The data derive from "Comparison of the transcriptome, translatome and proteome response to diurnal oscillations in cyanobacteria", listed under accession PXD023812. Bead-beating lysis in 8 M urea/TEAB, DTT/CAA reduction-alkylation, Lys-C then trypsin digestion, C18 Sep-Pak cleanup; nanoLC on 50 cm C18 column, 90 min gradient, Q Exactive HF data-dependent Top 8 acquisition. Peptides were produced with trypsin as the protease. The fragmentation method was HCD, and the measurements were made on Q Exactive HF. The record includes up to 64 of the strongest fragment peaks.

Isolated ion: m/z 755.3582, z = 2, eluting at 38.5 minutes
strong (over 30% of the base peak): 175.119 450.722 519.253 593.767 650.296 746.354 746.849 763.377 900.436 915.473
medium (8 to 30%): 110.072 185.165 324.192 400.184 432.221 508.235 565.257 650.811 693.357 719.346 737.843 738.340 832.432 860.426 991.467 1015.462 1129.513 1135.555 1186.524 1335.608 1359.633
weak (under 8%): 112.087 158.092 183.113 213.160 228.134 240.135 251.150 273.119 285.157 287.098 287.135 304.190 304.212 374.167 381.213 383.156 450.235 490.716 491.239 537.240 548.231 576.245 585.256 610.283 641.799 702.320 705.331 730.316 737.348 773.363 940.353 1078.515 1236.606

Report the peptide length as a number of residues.
Its length is 13 residues.

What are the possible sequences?
(pyro)-QVLGNDHLMSQER 0.99

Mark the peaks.
175.119 -> y1, 432.221 -> y3, 519.253 -> y4, 650.296 -> y5, 763.377 -> y6, 900.436 -> y7, 450.722 -> y7++, 1015.462 -> y8, 508.235 -> y8++, 1129.513 -> y9, 565.257 -> y9++, 1186.524 -> y10, 593.767 -> y10++, 324.192 -> b3, 381.213 -> b4, 610.283 -> b6, 860.426 -> b8, 991.467 -> b9, 1335.608 -> b12, 158.092 -> y1-NH3, 287.135 -> y2-NH3, 585.256 -> y10-NH3++, 641.799 -> y11-NH3++, 730.316 -> b7-NH3, 183.113 -> a2, 832.432 -> a8, 746.354 -> precursor-H2O++, 746.849 -> precursor-NH3++, 185.165 -> VL-CO internal, 213.160 -> VL internal, 251.150 -> HL internal, 285.157 -> LGN internal, 287.098 -> GND internal, 400.184 -> LGND internal, 110.072 -> imm H, 112.087 -> imm R-NH3

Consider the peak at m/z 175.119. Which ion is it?
The peak at m/z 175.119 comes from y1, that is, the last residue (R), charge 1+.

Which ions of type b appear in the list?
b3, b4, b6, b8, b9 and b12.

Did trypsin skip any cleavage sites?
No, none.